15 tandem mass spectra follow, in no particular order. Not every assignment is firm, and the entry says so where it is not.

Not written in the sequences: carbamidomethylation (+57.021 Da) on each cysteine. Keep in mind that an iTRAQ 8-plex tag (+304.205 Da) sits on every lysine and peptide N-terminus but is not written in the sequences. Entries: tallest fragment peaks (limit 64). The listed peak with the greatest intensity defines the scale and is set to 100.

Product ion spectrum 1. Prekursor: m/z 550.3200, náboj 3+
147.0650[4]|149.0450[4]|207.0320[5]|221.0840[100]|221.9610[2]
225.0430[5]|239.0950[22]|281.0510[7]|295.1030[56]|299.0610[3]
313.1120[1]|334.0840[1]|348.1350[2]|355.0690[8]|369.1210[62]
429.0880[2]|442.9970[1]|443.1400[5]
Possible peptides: unassigned

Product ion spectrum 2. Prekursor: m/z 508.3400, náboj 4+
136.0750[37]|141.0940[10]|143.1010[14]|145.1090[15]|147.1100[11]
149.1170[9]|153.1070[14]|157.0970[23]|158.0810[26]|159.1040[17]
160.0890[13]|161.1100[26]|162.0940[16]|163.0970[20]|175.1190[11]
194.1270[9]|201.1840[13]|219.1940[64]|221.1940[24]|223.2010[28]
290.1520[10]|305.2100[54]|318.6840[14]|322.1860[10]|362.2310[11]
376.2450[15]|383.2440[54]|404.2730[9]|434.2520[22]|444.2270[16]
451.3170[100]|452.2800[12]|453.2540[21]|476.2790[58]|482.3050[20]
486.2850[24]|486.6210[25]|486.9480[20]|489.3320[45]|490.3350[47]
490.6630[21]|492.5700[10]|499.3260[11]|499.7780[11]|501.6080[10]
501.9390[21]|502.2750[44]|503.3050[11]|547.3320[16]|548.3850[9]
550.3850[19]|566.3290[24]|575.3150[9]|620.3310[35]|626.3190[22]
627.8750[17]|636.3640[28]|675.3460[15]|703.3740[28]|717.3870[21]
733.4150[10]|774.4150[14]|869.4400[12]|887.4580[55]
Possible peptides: no peptide assigned

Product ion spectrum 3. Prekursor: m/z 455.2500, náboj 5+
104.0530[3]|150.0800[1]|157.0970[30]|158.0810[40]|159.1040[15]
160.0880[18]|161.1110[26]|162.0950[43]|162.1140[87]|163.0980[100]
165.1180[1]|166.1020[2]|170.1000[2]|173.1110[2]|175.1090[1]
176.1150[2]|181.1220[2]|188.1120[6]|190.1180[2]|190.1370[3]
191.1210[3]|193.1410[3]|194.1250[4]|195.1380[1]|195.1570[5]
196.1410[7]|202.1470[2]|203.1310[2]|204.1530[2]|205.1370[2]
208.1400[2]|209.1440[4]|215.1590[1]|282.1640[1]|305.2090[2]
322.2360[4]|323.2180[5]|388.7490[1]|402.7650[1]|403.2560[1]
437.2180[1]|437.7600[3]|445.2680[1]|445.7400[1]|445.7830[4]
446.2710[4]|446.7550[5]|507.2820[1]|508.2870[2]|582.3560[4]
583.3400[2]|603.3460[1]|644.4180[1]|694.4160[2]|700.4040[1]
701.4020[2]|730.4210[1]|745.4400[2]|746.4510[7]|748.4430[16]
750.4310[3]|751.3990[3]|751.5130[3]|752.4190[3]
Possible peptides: no peptide assigned

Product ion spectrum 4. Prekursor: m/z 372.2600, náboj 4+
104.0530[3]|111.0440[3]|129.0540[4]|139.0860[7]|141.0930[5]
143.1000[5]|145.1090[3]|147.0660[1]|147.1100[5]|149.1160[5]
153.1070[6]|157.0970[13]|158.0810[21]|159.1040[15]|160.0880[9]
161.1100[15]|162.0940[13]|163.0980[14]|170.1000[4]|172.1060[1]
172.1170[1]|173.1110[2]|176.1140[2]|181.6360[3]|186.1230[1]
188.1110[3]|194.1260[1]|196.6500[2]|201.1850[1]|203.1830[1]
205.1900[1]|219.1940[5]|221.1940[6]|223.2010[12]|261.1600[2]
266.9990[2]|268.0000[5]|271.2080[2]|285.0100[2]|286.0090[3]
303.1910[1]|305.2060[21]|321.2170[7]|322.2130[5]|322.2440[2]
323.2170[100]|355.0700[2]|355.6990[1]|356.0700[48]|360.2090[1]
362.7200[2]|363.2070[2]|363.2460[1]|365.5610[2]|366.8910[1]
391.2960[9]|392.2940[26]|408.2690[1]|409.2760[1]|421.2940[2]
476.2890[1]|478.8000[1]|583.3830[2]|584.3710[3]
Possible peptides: unknown

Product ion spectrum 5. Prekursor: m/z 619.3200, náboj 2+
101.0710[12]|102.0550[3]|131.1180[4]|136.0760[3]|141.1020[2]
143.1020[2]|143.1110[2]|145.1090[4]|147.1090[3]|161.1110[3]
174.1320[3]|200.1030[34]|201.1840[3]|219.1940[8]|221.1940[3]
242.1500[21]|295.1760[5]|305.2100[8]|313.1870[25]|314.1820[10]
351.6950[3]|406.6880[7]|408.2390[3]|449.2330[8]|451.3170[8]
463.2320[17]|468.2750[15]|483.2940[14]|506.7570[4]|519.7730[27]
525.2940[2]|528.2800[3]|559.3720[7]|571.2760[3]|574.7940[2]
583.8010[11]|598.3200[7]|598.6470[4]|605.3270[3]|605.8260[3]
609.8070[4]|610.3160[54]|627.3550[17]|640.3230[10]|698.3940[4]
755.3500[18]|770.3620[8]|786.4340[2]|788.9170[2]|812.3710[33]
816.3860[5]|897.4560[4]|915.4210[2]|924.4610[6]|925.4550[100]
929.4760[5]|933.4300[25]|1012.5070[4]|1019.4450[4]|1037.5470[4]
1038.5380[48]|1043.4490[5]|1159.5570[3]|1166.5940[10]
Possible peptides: no peptide assigned

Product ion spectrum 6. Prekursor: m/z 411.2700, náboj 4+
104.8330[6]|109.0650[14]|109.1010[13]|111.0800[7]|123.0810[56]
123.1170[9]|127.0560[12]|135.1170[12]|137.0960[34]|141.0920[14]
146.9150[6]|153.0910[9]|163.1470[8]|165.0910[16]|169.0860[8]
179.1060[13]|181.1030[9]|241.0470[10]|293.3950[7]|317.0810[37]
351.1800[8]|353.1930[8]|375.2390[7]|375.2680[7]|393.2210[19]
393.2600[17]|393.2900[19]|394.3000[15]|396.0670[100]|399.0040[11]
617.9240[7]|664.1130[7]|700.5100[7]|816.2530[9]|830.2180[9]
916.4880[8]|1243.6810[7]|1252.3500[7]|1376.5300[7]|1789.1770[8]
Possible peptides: unidentified

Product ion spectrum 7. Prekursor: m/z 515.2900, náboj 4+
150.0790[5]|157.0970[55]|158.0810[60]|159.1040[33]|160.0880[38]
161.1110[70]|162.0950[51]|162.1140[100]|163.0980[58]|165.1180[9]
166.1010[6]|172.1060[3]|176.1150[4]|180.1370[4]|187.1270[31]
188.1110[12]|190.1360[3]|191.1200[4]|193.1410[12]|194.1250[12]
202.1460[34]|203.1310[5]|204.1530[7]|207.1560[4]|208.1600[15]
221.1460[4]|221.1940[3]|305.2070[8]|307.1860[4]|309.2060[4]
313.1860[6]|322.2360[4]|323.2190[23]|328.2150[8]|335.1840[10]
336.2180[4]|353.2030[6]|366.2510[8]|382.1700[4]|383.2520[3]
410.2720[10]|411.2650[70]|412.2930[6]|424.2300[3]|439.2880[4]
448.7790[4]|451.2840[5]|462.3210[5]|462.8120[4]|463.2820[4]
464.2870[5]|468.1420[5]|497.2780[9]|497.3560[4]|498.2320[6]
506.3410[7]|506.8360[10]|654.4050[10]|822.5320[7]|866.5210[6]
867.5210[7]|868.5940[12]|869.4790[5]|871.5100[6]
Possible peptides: unknown

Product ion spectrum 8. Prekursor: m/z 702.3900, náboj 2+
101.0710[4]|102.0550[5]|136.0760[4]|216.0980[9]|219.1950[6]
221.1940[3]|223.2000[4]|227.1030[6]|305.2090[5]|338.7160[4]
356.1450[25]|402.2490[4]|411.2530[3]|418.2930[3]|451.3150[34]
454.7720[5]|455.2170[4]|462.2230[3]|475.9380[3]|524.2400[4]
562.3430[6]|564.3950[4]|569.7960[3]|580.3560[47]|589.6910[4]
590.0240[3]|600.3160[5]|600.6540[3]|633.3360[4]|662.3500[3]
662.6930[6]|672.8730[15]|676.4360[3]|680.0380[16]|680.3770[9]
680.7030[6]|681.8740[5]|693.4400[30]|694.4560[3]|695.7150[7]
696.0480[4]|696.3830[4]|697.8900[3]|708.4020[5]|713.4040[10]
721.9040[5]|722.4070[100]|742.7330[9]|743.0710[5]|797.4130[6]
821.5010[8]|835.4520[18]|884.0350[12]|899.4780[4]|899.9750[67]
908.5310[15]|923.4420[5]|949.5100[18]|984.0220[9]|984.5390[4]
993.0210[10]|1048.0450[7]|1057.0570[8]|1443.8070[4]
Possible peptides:
1. LSGM[Oxidation]DEK	25%
2. another sequence or form	75%
What each peak is: y1 +K = 451.32 | y2 +E = 580.36 | b1 +L = 418.29 | b3 +SG = 562.34 | y5-64 = 835.45 | immonium E = 102.06

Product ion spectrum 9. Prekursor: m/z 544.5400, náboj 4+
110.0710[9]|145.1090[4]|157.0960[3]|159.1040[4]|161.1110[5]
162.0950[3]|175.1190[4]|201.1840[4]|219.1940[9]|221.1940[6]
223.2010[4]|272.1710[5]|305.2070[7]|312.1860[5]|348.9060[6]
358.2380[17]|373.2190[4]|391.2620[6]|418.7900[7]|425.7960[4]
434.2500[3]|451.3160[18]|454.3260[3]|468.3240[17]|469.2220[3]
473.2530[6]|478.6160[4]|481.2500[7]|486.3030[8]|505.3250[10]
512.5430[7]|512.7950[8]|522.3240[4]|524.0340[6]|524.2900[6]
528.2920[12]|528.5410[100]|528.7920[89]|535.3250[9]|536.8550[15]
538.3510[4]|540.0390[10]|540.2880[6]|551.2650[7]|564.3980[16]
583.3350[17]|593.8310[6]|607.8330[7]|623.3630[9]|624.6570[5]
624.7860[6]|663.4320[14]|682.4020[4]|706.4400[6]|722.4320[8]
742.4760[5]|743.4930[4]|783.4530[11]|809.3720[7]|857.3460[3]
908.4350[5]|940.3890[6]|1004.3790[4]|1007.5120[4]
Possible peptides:
1. VKVHVM[Oxidation]DGSEFM[Oxidation]R	50%
2. another sequence or form	50%
What each peak is: y1 +R = 175.12 | y3 +FM[Oxidation] = 469.22 | y7 = 857.35 | y8 +M[Oxidation] = 1004.38 | b2^2 +VK = 418.79 | b3^2 +V = 468.32 | b4^2 +H = 536.86 | b4^3 = 358.24 | b5^3 +V = 391.26 | b7^3 +M[Oxidation]D = 478.62 | precursor-64^4 = 528.54 | precursor-18^4 = 540.04 | precursor-17^4 = 540.29 | immonium H = 110.07 | precursor-64^4+i = 528.79

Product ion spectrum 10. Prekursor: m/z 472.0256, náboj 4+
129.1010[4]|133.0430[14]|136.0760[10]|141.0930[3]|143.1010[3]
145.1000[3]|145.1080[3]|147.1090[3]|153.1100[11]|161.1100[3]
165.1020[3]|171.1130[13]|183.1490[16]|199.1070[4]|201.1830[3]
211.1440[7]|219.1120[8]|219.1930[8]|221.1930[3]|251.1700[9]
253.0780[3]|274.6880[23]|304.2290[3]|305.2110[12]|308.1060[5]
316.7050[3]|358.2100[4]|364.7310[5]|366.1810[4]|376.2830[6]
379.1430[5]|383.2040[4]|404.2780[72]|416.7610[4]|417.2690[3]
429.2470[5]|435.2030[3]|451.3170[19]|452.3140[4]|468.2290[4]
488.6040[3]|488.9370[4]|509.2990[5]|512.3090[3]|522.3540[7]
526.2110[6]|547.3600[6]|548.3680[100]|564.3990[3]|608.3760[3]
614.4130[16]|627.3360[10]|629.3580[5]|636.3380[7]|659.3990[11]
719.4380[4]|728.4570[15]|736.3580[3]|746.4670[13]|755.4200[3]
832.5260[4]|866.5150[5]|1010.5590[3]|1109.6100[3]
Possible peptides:
1. VPIFAFCPTPK	90%
Cleavages seen: 6 of 10 | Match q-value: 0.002 | Taxon: Phaeodactylum tricornutum
What each peak is: y1 +K = 451.32 | y2 +P = 548.37 | y2^2 = 274.69 | y4 +PT = 746.47 | y8^2 = 636.34 | b1 +V = 404.28 | b3 +PI = 614.41 | b5 +FA = 832.53 | y4-18 = 728.46 | y4-18^2 = 364.73 | y8-18^2 = 627.34 | a1 = 376.28 | PT-28 internal = 171.11 | PI-28 internal = 183.15 | PT internal = 199.11 | PI internal = 211.14 | FA internal = 219.11 | FC internal = 308.11 | PIF internal = 358.21 | FAF internal = 366.18 | AFC internal = 379.14 | PIFA internal = 429.25 | FAFC internal = 526.21 | immonium C(cam) = 133.04 | whole tag = 305.21

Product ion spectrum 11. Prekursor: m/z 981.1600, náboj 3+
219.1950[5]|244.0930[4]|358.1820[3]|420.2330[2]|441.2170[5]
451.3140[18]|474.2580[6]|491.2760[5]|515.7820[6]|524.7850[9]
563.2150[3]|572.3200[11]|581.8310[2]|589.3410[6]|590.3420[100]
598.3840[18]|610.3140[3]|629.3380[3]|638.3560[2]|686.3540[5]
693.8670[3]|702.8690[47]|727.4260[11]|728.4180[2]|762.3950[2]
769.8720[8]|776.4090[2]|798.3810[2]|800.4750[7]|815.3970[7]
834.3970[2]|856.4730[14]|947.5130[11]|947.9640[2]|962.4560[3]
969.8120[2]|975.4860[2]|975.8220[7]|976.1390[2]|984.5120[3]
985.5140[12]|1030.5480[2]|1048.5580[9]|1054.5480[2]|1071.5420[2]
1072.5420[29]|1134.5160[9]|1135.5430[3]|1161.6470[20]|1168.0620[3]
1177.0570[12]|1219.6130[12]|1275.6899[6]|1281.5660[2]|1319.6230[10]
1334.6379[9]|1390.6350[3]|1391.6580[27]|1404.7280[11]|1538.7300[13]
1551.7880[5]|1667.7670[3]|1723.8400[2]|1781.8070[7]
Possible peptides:
1. GTPGQTTTVAQGFSFSQPDTM[Oxidation]PPRL	70%
2. another sequence or form	30%
What each peak is: y5 = 629.34 | y12 = 1391.66 | y13 +F = 1538.73 | y13^2 = 769.87 | y14^2 +G = 798.38 | y15 +Q = 1723.84 | b7 = 947.51 | b8 +T = 1048.56 | b8-18 = 1030.55 | precursor-17^3 = 975.49 | precursor-17^3+i = 975.82

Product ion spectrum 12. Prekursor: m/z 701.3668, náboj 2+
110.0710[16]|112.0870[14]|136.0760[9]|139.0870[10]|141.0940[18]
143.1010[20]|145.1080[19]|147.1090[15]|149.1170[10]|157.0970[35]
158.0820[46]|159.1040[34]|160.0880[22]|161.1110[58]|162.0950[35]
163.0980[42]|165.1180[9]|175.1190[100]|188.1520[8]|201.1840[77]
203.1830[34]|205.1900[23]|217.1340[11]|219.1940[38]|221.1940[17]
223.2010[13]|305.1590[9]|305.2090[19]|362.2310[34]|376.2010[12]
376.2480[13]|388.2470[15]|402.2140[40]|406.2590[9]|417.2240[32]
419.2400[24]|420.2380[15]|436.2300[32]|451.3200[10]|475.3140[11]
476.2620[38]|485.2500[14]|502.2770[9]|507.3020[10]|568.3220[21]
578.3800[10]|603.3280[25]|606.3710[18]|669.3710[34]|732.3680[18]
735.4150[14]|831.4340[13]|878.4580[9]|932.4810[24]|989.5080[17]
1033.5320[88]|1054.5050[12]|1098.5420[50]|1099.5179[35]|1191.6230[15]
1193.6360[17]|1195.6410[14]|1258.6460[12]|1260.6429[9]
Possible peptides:
1. TTVETM[Oxidation]PFR	80%
2. another sequence or form	20%
What each peak is: y1 +R = 175.12 | y3 +PF = 419.24 | b1 +T = 406.26 | b2 +T = 507.30 | b3 +V = 606.37 | b4 +E = 735.42 | y2-17 = 305.16 | y3-17 = 402.21 | y4-64 = 502.28 | y6-64 = 732.37 | y7-64 = 831.43 | y8-64 = 932.48 | a3 = 578.38 | precursor-64^2 = 669.37 | immonium R-17 = 112.09 | whole tag = 305.21

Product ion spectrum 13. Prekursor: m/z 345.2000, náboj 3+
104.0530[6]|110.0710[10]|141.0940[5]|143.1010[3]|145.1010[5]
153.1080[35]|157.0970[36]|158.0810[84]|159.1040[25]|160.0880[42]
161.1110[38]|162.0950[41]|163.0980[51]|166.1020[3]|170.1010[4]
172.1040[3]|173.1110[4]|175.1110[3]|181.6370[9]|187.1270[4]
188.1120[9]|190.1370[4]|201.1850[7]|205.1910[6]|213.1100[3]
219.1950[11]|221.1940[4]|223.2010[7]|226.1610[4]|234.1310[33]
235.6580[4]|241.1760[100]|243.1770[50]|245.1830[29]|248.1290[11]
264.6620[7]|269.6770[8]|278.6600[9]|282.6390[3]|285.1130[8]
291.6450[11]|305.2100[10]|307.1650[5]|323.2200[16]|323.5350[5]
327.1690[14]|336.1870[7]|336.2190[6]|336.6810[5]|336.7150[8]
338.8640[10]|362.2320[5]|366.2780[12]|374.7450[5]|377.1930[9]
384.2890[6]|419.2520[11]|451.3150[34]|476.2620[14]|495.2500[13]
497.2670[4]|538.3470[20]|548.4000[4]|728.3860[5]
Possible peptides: unidentified

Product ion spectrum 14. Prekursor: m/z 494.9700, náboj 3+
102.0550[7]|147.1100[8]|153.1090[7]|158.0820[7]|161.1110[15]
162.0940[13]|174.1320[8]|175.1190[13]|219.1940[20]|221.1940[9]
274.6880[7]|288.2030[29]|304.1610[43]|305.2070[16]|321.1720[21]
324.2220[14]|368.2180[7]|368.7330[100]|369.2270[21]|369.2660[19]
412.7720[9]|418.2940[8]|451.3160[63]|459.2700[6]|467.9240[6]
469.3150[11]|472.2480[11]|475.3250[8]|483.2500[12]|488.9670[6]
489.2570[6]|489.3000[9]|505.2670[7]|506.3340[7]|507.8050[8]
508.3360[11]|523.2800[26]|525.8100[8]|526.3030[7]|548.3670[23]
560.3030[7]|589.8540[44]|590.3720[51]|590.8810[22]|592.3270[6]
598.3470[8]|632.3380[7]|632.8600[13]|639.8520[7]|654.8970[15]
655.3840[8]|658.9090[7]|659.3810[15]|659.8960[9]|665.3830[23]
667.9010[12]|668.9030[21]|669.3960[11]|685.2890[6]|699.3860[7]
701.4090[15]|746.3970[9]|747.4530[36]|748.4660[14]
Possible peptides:
1. KGRTQER	15%
2. KSIIEER	15%
3. another sequence or form	70%
The fragments do not clearly separate these candidates.
What each peak is (top candidate): y1 +R = 175.12 | y2 +E = 304.16 | y6 = 746.40 | b1^2 +K = 369.27 | b5^2 = 590.37 | b6^2 +E = 654.90 | precursor-18^3 = 488.97 | precursor-17^3 = 489.30 | immonium E = 102.06

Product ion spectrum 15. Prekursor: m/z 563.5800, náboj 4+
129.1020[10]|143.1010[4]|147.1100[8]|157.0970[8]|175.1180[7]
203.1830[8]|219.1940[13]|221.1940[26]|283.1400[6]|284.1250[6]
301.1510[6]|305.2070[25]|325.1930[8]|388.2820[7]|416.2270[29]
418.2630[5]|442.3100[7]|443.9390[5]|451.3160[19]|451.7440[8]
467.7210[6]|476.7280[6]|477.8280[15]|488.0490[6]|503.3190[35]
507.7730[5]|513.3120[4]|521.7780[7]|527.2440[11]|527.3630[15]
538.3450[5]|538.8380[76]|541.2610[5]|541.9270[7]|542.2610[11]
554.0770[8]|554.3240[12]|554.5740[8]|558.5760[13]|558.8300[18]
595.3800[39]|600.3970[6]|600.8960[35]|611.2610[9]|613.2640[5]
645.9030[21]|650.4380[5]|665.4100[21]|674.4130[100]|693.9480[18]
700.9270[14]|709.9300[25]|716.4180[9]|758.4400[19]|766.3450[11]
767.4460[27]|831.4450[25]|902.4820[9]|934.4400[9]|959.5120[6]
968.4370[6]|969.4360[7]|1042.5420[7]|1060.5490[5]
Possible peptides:
1. SDGSDVSVFVAKK	90%
Cleavages seen: 7 of 12 | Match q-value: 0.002 | Taxon: Phaeodactylum tricornutum
What each peak is: y1 +K = 451.32 | y2^2 +K = 442.31 | y3^2 +A = 477.83 | y4^2 +V = 527.36 | y5^2 +F = 600.90 | y7^2 +SV = 693.95 | b5 = 766.35 | b7-18 = 934.44

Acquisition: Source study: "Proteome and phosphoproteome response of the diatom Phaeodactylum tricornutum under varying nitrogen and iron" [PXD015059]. Organism: Phaeodactylum tricornutum. The sample was digested using trypsin. The spectra were recorded on LTQ Orbitrap Velos.